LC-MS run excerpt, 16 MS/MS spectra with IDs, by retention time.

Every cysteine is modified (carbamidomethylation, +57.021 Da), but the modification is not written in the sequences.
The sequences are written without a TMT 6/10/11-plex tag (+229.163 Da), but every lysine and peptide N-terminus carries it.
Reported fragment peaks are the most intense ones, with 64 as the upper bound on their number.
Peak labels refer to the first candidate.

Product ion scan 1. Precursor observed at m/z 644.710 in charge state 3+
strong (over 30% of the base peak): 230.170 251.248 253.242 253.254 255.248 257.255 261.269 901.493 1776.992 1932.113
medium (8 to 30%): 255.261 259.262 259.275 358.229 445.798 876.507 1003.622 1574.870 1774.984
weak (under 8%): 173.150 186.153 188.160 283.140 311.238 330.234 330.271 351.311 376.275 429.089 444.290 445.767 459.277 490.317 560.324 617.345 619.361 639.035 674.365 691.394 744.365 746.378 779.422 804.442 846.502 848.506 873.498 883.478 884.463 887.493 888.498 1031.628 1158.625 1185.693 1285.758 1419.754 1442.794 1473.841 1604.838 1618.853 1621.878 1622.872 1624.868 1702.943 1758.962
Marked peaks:
230.170 whole tag
330.234 a1
358.229 b1
376.275 y1
459.277 b2
490.317 y2
560.324 b3
617.345 b4
619.361 y3
639.035 prec-NH3(3+)
674.365 b5
804.442 y5
883.478 y6-H2O
884.463 y6-NH3
901.493 y6
1003.622 a6
1031.628 b6
1185.693 b8
1442.794 b10
1473.841 y10
1574.870 y11
1932.113 prec
Suggested sequence: QTTGGKPGQENK
Assignment confidence: 0.90
Cleavages seen: 11 of 11

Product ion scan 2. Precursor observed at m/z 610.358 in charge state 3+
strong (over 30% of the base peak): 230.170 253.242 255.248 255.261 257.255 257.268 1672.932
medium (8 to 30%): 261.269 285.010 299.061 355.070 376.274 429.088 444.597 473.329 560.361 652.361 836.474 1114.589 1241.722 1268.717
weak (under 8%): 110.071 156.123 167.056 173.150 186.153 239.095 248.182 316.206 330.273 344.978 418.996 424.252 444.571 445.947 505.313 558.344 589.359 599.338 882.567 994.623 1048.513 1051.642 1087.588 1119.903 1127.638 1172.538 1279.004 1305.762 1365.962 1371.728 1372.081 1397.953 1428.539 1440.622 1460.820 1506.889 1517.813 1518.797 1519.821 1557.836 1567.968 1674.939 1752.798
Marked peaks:
110.071 imm H
230.170 whole tag
376.274 y1
424.252 b2
505.313 b5(2+)
560.361 y3
589.359 y6(2+)
652.361 b4
Suggested sequence: GHLDKMEPSK
Assignment confidence: 0.85
Alternative assignments: anything else (0.15)
Cleavages seen: 5 of 9

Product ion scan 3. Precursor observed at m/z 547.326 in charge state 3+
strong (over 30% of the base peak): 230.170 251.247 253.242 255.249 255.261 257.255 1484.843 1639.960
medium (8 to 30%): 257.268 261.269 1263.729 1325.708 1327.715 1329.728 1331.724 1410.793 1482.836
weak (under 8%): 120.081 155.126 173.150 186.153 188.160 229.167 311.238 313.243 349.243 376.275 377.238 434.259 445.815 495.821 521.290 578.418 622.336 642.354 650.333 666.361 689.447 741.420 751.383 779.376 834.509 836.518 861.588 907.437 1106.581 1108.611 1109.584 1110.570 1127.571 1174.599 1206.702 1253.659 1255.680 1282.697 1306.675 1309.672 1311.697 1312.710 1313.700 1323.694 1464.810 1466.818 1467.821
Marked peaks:
120.081 imm F
230.170 whole tag
349.243 a1
376.275 y1
377.238 b1
434.259 b2
495.821 y4(2+)
521.290 b3
622.336 a4
650.333 b4
751.383 a5
779.376 b5
861.588 y3
907.437 b6
1206.702 y6
1263.729 y7
1639.960 prec
Suggested sequence: FGSEEQKK
Assignment confidence: 0.90
Cleavages seen: 7 of 7

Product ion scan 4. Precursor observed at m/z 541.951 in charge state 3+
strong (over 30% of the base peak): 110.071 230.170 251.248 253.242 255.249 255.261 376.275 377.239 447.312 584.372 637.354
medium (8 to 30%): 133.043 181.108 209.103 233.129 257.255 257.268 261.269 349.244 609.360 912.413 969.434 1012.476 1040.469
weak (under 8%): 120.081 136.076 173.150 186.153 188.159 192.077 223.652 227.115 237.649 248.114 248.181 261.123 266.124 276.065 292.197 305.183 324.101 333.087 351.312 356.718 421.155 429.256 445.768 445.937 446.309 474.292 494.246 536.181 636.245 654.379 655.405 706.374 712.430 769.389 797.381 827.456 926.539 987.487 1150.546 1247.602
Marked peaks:
110.071 imm H
120.081 imm F
133.043 imm C(cam)
136.076 imm Y
181.108 AH-CO internal
209.103 AH internal
230.170 whole tag
233.129 PY-CO internal
261.123 PY internal
266.124 GAH internal
276.065 CD internal
324.101 YC internal
333.087 CDG internal
349.244 a1
356.718 y5(2+)
376.275 y1
377.239 b1
421.155 PYC internal
447.312 y2
474.292 b2
494.246 y7(2+)
536.181 PYCD internal
584.372 y3
609.360 a3
637.354 b3
655.405 y4
712.430 y5
769.389 a4
797.381 b4
827.456 y6
912.413 b5
969.434 b6
987.487 y7
1012.476 a7
1040.469 b7
1150.546 y8
1247.602 y9
Suggested sequence: FPYCDGAHAK
Assignment confidence: 0.99
Cleavages seen: 9 of 9

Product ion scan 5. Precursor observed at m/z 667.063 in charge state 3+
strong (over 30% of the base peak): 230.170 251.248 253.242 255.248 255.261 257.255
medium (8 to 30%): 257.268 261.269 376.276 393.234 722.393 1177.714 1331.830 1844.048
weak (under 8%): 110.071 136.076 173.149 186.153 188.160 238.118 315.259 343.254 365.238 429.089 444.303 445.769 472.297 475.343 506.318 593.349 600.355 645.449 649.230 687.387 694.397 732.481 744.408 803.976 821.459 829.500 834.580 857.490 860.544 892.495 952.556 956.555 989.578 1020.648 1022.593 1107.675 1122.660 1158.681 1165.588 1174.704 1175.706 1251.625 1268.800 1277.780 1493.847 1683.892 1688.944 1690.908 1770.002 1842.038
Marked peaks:
136.076 imm Y
230.170 whole tag
365.238 a1
376.276 y1
393.234 b1
506.318 b2
593.349 b3
694.397 a4
722.393 b4
803.976 y11(2+)
821.459 b5
834.580 y3
892.495 b6
1020.648 y5
1107.675 y6
1165.588 b9
1277.780 y8
1493.847 y10
Suggested sequence: YLSEVASGETKK
Assignment confidence: 0.90
Cleavages seen: 9 of 11

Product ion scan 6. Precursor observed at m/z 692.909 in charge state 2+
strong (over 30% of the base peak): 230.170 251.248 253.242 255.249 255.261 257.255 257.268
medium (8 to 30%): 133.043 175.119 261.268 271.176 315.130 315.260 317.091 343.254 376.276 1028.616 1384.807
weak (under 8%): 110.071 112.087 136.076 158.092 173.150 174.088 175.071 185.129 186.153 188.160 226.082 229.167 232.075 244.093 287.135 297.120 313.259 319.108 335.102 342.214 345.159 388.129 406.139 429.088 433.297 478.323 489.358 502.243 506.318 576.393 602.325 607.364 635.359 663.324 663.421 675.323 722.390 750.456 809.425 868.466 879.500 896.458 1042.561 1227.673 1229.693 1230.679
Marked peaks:
136.076 imm Y
230.170 whole tag
315.260 a1
343.254 b1
376.276 y1
478.323 a2
489.358 y2
506.318 b2
576.393 y3
607.364 a3
635.359 b3
663.421 y4
722.390 b4
750.456 y5
809.425 b5
868.466 a6
879.500 y6
896.458 b6
1042.561 y7
1384.807 prec
Suggested sequence: IYESSSLK
Assignment confidence: 0.99
Cleavages seen: 7 of 7

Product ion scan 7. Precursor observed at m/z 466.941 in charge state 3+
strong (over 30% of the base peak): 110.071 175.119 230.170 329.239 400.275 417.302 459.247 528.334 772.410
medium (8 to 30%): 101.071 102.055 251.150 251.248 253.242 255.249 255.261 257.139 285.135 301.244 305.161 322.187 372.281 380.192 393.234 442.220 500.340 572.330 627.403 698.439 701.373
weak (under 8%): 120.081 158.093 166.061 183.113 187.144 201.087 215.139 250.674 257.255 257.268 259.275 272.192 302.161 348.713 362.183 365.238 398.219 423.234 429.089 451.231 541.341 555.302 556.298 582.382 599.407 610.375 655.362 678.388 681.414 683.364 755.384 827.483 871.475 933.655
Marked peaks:
101.071 imm Q
102.055 imm E
110.071 imm H
120.081 imm F
158.093 y1-NH3
175.119 y1
201.087 AE internal
230.170 whole tag
251.150 IH internal
257.139 HF-CO internal
285.135 HF internal
301.244 a1
305.161 y2-NH3
322.187 y2
329.239 b1
362.183 EIH-H2O internal
372.281 a2
380.192 EIH internal
398.219 IHF internal
400.275 b2
442.220 y3-NH3
451.231 AEIH internal
459.247 y3
500.340 a3
528.334 b3
555.302 y4-NH3
572.330 y4
599.407 a4
610.375 b4-NH3
627.403 b4
681.414 b5-NH3
683.364 y5-H2O
698.439 b5
701.373 y5
755.384 y6-NH3
772.410 y6
827.483 b6
871.475 y7
Suggested sequence: VAQVAEIHFR
Assignment confidence: 0.99
Cleavages seen: 9 of 9

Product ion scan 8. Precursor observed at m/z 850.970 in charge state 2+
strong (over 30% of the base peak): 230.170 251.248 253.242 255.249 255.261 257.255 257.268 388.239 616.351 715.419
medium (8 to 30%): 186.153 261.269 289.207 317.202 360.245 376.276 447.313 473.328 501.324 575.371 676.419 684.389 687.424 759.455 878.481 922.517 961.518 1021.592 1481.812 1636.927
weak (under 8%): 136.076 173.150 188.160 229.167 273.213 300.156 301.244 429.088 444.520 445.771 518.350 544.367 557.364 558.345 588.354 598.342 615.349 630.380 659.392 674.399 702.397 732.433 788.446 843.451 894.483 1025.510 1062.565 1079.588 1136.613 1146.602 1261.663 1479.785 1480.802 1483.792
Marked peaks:
136.076 imm Y
230.170 whole tag
289.207 a1
300.156 AID internal
317.202 b1
360.245 a2
376.276 y1
388.239 b2
447.313 y2
473.328 a3
501.324 b3
557.364 y3-H2O
558.345 y3-NH3
575.371 y3
588.354 a4
598.342 b4-H2O
616.351 b4
659.392 y4-NH3
676.419 y4
687.424 a5
715.419 b5
759.455 y5-CH4SO
878.481 b6
922.517 y6-CH4SO
961.518 b7-CH4SO
1021.592 y7-CH4SO
1025.510 b7
1062.565 b8-CH4SO
1136.613 y8-CH4SO
1261.663 b10-CH4SO
Suggested sequence: SAIDVYM[+15.9949]TQAK
Assignment confidence: 0.99
Cleavages seen: 10 of 10

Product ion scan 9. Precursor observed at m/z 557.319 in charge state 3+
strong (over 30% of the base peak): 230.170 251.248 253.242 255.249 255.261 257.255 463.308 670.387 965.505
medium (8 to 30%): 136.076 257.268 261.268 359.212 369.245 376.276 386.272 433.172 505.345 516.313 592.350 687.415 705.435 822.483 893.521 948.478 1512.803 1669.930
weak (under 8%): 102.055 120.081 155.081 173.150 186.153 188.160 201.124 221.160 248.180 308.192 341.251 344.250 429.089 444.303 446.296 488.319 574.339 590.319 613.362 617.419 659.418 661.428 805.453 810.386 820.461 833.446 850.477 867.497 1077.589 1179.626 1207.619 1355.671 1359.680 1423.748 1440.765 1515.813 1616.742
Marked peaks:
102.055 imm E
120.081 imm F
136.076 imm Y
230.170 whole tag
376.276 y1
386.272 b1
433.172 PGYD internal
463.308 y2
505.345 a2
516.313 b2-NH3
574.339 y3-H2O
592.350 y3
613.362 b3-NH3
659.418 a4
670.387 b4-NH3
687.415 b4
705.435 y4
820.461 y5
822.483 a5
833.446 b5-NH3
850.477 b5
948.478 b6-NH3
965.505 b6
1669.930 prec
Suggested sequence: RFPGYDLESK
Assignment confidence: 0.99
Cleavages seen: 7 of 9

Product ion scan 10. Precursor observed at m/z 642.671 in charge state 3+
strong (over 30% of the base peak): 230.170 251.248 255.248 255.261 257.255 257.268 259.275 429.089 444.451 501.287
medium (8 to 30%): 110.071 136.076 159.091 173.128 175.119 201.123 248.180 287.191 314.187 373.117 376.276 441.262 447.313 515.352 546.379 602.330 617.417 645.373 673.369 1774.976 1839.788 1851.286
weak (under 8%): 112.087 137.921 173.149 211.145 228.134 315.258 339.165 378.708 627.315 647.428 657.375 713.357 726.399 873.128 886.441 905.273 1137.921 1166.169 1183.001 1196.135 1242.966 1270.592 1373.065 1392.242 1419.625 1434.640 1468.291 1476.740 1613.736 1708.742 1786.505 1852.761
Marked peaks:
112.087 imm R-NH3
136.076 imm Y
159.091 imm W
175.119 y1
230.170 whole tag
287.191 b1
441.262 y4(2+)
501.287 b3
515.352 y2-NH3
602.330 b4
627.315 y7(2+)
645.373 a5
673.369 b5
713.357 y9(2+)
Suggested sequence: GVDTAPCDWYKR
Assignment confidence: 0.90
Cleavages seen: 6 of 11

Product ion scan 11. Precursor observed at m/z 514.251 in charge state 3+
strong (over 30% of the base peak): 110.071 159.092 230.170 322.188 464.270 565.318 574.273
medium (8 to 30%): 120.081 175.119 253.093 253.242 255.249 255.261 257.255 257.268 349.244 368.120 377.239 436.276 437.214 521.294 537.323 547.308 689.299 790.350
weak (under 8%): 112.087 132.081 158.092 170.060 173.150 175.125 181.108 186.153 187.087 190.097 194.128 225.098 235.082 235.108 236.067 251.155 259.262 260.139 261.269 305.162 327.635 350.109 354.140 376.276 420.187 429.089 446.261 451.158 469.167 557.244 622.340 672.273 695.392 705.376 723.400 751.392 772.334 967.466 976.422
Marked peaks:
110.071 imm H
112.087 imm R-NH3
120.081 imm F
158.092 y1-NH3
159.092 imm W
175.119 y1
225.098 DH-CO internal
230.170 whole tag
253.093 DH internal
305.162 y2-NH3
322.188 y2
349.244 a1
354.140 TDH internal
368.120 DHD internal
377.239 b1
420.187 y3-NH3
436.276 a2
437.214 y3
446.261 b2-H2O
464.270 b2
469.167 TDHD internal
537.323 a3
547.308 b3-H2O
557.244 y4-NH3
565.318 b3
574.273 y4
672.273 y5-NH3
689.299 y5
723.400 a4
751.392 b4
772.334 y6-H2O
790.350 y6
967.466 b6
976.422 y7
Suggested sequence: FSTWTDHDFR
Assignment confidence: 0.99
Cleavages seen: 9 of 9

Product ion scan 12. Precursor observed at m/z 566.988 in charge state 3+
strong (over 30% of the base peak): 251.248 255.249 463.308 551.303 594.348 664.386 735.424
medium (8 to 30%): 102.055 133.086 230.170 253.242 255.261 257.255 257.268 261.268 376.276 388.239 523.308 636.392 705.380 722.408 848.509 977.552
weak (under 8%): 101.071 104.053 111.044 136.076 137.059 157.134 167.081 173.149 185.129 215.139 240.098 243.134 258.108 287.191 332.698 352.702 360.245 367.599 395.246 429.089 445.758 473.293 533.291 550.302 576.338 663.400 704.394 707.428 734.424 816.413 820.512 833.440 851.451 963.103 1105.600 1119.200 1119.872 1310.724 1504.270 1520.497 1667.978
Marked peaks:
101.071 imm Q
102.055 imm E
104.053 imm M
136.076 imm Y
157.134 IA-CO internal
185.129 IA internal
215.139 LE-CO internal
230.170 whole tag
240.098 EQ-H2O internal
243.134 LE internal
258.108 EQ internal
287.191 b1
352.702 y4-H2O(2+)
360.245 a2
376.276 y1
388.239 b2
463.308 y2
523.308 a3
533.291 b3-H2O
551.303 b3
576.338 y3-H2O
594.348 y3
636.392 a4
664.386 b4
704.394 y4-H2O
705.380 y4-NH3
707.428 a5
722.408 y4
735.424 b5
820.512 a6
833.440 y5-H2O
848.509 b6
851.451 y5
977.552 b7
1105.600 b8
Suggested sequence: GTYIALEQMSK
Assignment confidence: 0.99
Cleavages seen: 10 of 10

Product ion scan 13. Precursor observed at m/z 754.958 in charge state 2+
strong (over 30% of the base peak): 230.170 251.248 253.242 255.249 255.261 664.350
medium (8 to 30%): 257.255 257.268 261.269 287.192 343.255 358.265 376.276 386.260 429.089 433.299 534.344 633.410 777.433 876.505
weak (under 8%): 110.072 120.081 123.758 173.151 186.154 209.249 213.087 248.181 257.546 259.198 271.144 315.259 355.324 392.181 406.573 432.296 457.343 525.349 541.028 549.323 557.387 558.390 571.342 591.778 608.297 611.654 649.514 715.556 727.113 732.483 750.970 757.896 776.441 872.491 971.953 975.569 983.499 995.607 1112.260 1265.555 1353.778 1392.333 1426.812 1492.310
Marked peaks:
230.170 whole tag
259.198 a1
287.192 b1
358.265 a2
376.276 y1
386.260 b2
392.181 YDI internal
433.299 y2
534.344 y3
549.323 b3
633.410 y4
664.350 b4
732.483 y5
777.433 b5
876.505 b6
975.569 b7
Suggested sequence: GVYDIVVTGK
Assignment confidence: 0.99
Cleavages seen: 9 of 9

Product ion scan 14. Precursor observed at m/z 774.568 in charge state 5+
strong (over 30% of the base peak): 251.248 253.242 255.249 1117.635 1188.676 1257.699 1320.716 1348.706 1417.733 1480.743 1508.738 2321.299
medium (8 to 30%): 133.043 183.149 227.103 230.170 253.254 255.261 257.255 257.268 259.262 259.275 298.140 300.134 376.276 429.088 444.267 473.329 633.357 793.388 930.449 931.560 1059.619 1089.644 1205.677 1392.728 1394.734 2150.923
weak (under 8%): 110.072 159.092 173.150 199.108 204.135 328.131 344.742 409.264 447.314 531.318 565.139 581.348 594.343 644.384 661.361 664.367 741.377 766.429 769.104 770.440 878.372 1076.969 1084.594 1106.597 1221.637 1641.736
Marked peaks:
110.072 imm H
133.043 imm C(cam)
159.092 imm W
230.170 whole tag
298.140 PEA internal
344.742 b2(2+)
376.276 y1
409.264 b3(2+)
473.329 y2
565.139 CCED internal
633.357 y3
793.388 y4
930.449 y5
931.560 b5
1089.644 a6
1117.635 b6
1188.676 b7
1320.716 a8
1348.706 b8
1480.743 a9
1508.738 b9
2150.923 y15
Suggested sequence: TKEGGWACCPLPEAVCCEDFIHCCPK
Assignment confidence: 0.99
Cleavages seen: 13 of 25

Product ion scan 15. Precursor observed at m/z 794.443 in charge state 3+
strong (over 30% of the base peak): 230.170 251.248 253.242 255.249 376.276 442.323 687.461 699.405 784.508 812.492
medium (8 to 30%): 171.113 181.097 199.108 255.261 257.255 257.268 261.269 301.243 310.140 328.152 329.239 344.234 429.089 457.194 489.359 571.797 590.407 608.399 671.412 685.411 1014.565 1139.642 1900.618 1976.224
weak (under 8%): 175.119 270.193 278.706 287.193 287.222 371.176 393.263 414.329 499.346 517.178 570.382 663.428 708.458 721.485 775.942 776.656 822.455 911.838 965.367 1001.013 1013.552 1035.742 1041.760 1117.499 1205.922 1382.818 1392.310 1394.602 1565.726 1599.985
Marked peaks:
171.113 PT-CO internal
181.097 PT-H2O internal
199.108 PT internal
230.170 whole tag
287.193 y3-NH3(2+)
301.243 a1
310.140 PTE-H2O internal
328.152 PTE internal
329.239 b1
344.234 y4(2+)
371.176 LPC internal
376.276 y1
414.329 a2
442.323 b2
457.194 PTEE internal
489.359 y2
590.407 y3
671.412 a4
687.461 y4
699.405 b4
784.508 y5
812.492 b5
1139.642 b8
Suggested sequence: VLPCLPTEEQSNPPTLK
Assignment confidence: 0.99
Cleavages seen: 10 of 16

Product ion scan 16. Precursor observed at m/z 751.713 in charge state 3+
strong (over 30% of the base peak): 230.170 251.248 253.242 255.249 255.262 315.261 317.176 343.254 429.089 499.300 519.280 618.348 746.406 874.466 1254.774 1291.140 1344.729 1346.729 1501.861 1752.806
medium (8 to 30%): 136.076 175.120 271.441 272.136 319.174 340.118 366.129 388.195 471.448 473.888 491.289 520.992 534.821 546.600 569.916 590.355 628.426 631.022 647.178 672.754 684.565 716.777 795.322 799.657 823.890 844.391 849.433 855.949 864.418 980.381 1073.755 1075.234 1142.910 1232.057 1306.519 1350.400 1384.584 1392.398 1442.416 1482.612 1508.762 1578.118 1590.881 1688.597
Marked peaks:
136.076 imm Y
175.120 y1
230.170 whole tag
272.136 y2-NH3
491.289 a3
499.300 y4
519.280 b3
590.355 a4
618.348 b4
746.406 b5
864.418 y7
874.466 b6
Suggested sequence: GMTVQQWDTIYSDLPNR
Assignment confidence: 0.90
Cleavages seen: 7 of 16

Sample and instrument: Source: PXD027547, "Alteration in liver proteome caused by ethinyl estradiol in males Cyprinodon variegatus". The origin of the sample is Cyprinodon variegatus. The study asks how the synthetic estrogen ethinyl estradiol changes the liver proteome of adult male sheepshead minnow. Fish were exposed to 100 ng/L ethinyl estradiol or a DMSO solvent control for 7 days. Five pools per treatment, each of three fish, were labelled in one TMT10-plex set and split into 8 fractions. Liver proteins extracted in urea/thiourea/CHAPS by sonication, acetone precipitated, trypsin digested, TMT10-plex labelled, pooled, high-pH reversed-phase fractionated into 8 fractions; nanoLC (EASY-nLC) ESI-MS/MS on LTQ Orbitrap Elite. The proteins were cleaved with trypsin. The measurements were made on LTQ Orbitrap Elite.